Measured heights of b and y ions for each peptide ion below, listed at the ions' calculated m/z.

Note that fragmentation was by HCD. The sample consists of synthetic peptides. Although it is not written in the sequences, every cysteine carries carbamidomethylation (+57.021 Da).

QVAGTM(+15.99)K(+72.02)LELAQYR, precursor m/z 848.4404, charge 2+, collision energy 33
    175.1190|1000 y1+
    228.1343|239 b2+
    338.1823|128 y2+
    537.2780|145 y4+
    650.3621|139 y5+
    779.4046|169 y6+
    804.3920|87 b7+

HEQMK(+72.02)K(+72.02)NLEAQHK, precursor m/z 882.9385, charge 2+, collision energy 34
    147.1128|84 y1+
    267.1088|1000 b2+
    284.1717|696 y2+
    395.1674|270 b3+
    412.2303|97 y3+
    483.2674|331 y4+
    520.7451|86 b7++
    526.2078|201 b4+
    577.2872|155 b8++
    612.3100|184 y5+
    641.8085|47 b9++
    725.3940|132 y6+
    726.3239|328 b5+
    809.8857|62 b12++
    814.4091|34 y12++
    839.4370|279 y7+
    926.4400|284 b6+
    1039.5531|305 y8+
    1040.4829|191 b7+
    1153.5670|218 b8+
    1239.6692|237 y9+
    1282.6096|344 b9+
    1353.6467|298 b10+
    1370.7097|302 y10+
    1481.7053|515 b11+
    1498.7682|245 y11+
    1627.8108|193 y12+

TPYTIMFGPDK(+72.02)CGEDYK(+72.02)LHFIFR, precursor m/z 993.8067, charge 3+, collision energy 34
    175.1190|1000 y1+
    199.1077|374 b2+
    322.1874|195 y2+
    362.1711|196 b3+
    435.2714|148 y3+
    463.2187|135 b4+
    582.3398|255 y4+
    719.3987|285 y5+
    832.4828|208 y6+
    1195.6622|150 y8+
    1496.7533|240 y11+

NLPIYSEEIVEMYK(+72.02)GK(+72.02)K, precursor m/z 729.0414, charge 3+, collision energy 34
    147.1128|315 y1+
    228.1343|391 b2+
    325.1870|131 b3+
    347.2289|232 y2+
    384.2185|100 y5++
    404.2504|1000 y3+
    438.2711|58 b4+
    449.7388|55 y6++
    601.3344|62 b5+
    604.3665|710 y4+
    688.3665|21 b6+
    767.4298|847 y5+
    817.4091|31 b7+
    898.4703|696 y6+
    946.4517|271 b8+
    1027.5128|978 y7+
    1059.5356|118 b9+
    1126.5813|646 y8+
    1158.6041|23 b10+
    1239.6653|174 y9+
    1287.6467|34 b11+
    1368.7079|122 y10+
    1497.7505|77 y11+
    1584.7826|148 y12+
    1747.8458|139 y13+

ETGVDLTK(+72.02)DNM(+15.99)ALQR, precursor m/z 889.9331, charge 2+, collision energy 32
    175.1190|638 y1+
    231.0975|194 b2+
    288.1190|535 b3+
    303.1775|606 y2+
    387.1874|163 b4+
    416.2616|383 y3+
    432.2056|6 y7++
    487.2987|448 y4+
    502.2144|140 b5+
    582.7875|117 y9++
    615.2985|125 b6+
    634.3341|163 y5+
    639.3295|7 y10++
    696.8430|22 y11++
    716.3461|61 b7+
    748.3770|562 y6+
    825.4118|64 y14++
    863.4040|905 y7+
    916.4622|54 b8+
    1031.4891|9 b9+
    1063.5200|736 y8+
    1145.5321|8 b10+
    1164.5677|1000 y9+
    1277.6519|416 y10+
    1292.5675|37 b11+
    1392.6787|638 y11+
    1476.6886|2 b13+
    1548.7687|40 y13+

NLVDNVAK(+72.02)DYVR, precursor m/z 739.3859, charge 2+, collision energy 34
    175.1190|256 y1+
    228.1343|459 b2+
    274.1874|47 y2+
    327.2027|239 b3+
    437.2507|233 y3+
    442.2296|47 b4+
    552.2776|149 y4+
    655.3409|45 b6+
    752.3937|212 y5+
    823.4308|801 y6+
    922.4993|174 y7+
    1036.5422|433 y8+
    1151.5691|1000 y9+
    1250.6376|673 y10+

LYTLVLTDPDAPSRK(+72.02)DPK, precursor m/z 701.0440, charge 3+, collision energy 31
    147.1128|79 y1+
    244.1656|1000 y2+
    277.1547|116 b2+
    358.2085|8 y5++
    359.1925|10 y3+
    378.2024|124 b3+
    485.7694|48 y8++
    491.2864|31 b4+
    543.2829|16 y9++
    559.3086|3 y4+
    590.3548|20 b5+
    591.8093|180 y10++
    649.3228|28 y11++
    699.8466|78 y12++
    756.3887|208 y13++
    805.9229|69 y14++
    862.4649|34 y15++
    899.4945|61 y7+
    912.9887|77 y16++
    970.5316|55 y8+
    1182.6113|47 y10+
    1297.6383|43 y11+
    1398.6859|15 y12+
    1511.7700|6 y13+
    1610.8384|6 y14+

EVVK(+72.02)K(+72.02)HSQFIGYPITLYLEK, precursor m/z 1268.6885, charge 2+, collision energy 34
    147.1128|590 y1+
    229.1183|766 b2+
    276.1554|609 y2+
    328.1867|210 b3+
    389.2395|761 y3+
    528.3028|403 b4+
    552.3028|926 y4+
    665.3868|527 y5+
    699.3748|309 b11++
    728.4189|294 b5+
    766.4345|726 y6+
    865.4778|638 b6+
    952.5098|628 b7+
    976.5714|1000 y8+
    1080.5684|511 b8+
    1196.6561|324 y10+
    1227.6368|660 b9+
    1340.7208|655 b10+
    1397.7423|488 b11+
    1560.8057|886 b12+

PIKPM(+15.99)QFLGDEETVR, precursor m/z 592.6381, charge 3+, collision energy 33
    175.1190|86 y1+
    211.1441|77 b2+
    274.1874|25 y2+
    339.2391|20 b3+
    356.1965|27 b6++
    375.2350|78 y3+
    429.7307|87 b7++
    459.7300|8 y8++
    486.2728|26 b8++
    504.2776|117 y4+
    572.2970|8 b10++
    583.3272|12 b5+
    597.2935|4 y10++
    633.3203|259 y5+
    711.3858|36 b6+
    719.3376|70 y12++
    748.3472|131 y6+
    783.3851|90 y13++
    805.3687|1000 y7+
    839.9271|29 y14++
    858.4542|53 b7+
    918.4527|373 y8+
    971.5383|9 b8+
    1065.5211|100 y9+
    1193.5797|36 y10+
    1340.6151|9 y11+
    1437.6678|13 y12+

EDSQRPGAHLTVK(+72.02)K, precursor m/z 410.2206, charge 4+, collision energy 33
    147.1128|337 y1+
    245.0768|34 b2+
    347.2289|993 y2+
    436.2578|533 y11+++
    446.2973|490 y3+
    463.2769|87 y8++
    465.2685|1000 y12+++
    503.6108|417 y13+++
    653.8831|51 y11++
    925.5466|24 y8+

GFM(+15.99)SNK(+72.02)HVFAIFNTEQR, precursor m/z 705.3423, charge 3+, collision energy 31
    175.1190|784 y1+
    205.0972|497 b2+
    303.1775|318 y2+
    352.1326|289 b3+
    397.6932|26 y6++
    432.2201|146 y3+
    495.2291|31 b8++
    533.2678|371 y4+
    568.7633|40 b9++
    604.2819|224 b10++
    647.3107|875 y5+
    681.3517|228 y11++
    753.3236|101 b6+
    781.4097|40 y12++
    794.3792|1000 y6+
    838.4312|177 y13++
    881.9472|182 y14++
    890.3825|44 b7+
    907.4632|361 y7+
    955.4649|228 y15++
    978.5003|408 y8+
    989.4509|126 b8+
    1125.5687|303 y9+
    1207.5564|134 b10+
    1224.6372|95 y10+
    1320.6405|57 b11+
    1361.6960|86 y11+

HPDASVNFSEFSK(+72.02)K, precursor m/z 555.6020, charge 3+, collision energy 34
    147.1128|101 y1+
    235.1190|434 b2+
    291.1683|27 y4++
    304.1454|20 b6++
    347.2289|482 y2+
    350.1459|34 b3+
    361.1668|16 b7++
    421.1830|116 b4+
    434.2609|646 y3+
    434.7010|17 b8++
    472.7398|15 y7++
    508.2150|562 b5+
    579.2955|111 y9++
    581.3293|831 y4+
    607.2834|326 b6+
    616.2725|27 b11++
    710.3719|525 y5+
    721.3264|1000 b7+
    797.4039|727 y6+
    868.3948|96 b8+
    944.4724|182 y7+
    1058.5153|43 y8+
    1084.4694|40 b10+

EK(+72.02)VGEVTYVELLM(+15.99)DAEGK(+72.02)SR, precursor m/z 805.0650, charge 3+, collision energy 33
    175.1190|266 y1+
    262.1510|450 y2+
    330.1660|306 b2+
    429.2344|213 b3+
    462.2671|109 y3+
    486.2558|79 b4+
    489.7426|93 b8++
    491.2189|58 y8++
    519.2885|788 y4+
    539.2768|180 b9++
    547.7610|83 y9++
    603.7981|112 b10++
    615.2985|134 b5+
    648.3311|608 y5+
    714.3668|166 b6+
    719.3682|708 y6+
    815.4146|293 b7+
    834.3952|1000 y7+
    978.4778|448 b8+
    981.4306|825 y8+
    1077.5463|130 b9+
    1094.5146|602 y9+
    1206.5889|204 b10+
    1207.5988|343 y10+
    1336.6414|246 y11+
    1435.7097|111 y12+

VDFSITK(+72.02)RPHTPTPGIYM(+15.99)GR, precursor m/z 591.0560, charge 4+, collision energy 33
    175.1190|223 y1+
    215.1026|458 b2+
    232.1404|208 y2+
    271.6232|208 y4++
    328.1653|34 y5++
    362.1711|48 b3+
    379.1758|380 y3+
    405.2024|714 y7++
    449.2031|38 b4+
    455.7262|23 y8++
    504.2526|37 y9++
    518.2755|13 b13+++
    542.2391|1000 y4+
    554.7764|17 y10++
    558.8060|15 b9++
    627.3355|87 b10++
    638.3403|22 y16+++
    655.3232|148 y5+
    661.6827|88 b17+++
    667.3509|79 y17+++
    677.8593|164 b11++
    710.6945|164 b18+++
    712.3447|390 y6+
    716.3737|101 y18+++
    726.3857|27 b12++
    749.8828|67 y13++
    754.7161|115 y19+++
    776.9095|277 b13++
    809.3975|672 y7+
    849.9409|61 y14++
    853.9467|557 b15++
    900.4647|263 y15++
    910.4451|115 y8+
    957.0067|95 y16++
    992.0204|50 b17++
    1007.4979|415 y9+
    1019.5520|109 b8+
    1108.5455|44 y10+
    1253.6637|66 b10+
    1354.7114|101 b11+